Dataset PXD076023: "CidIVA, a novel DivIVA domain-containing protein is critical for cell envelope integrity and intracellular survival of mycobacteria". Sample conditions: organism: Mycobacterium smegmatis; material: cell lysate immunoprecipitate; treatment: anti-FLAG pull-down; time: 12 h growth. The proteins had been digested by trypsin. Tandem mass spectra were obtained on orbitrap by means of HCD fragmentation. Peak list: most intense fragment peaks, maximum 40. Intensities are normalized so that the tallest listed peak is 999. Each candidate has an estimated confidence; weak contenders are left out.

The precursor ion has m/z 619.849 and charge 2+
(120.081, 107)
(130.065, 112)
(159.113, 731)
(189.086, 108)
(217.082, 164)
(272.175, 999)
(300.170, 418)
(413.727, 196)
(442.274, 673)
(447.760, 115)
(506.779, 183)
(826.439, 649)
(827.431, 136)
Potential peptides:
- WILPATDPLGR, 0.90
Formula: C58H91N15O15
Monoisotopic mass: 1237.6819 Da
Backbone bonds with an ion: 3 of 10
Order not shown by the fragments: W1-I2, P4-D7, P8-R11
Peak labels:
189.086,internal-TD-CO
217.082,internal-TD
272.175,a2
300.170,b2
413.727,y8++
442.274,y4
826.439,y8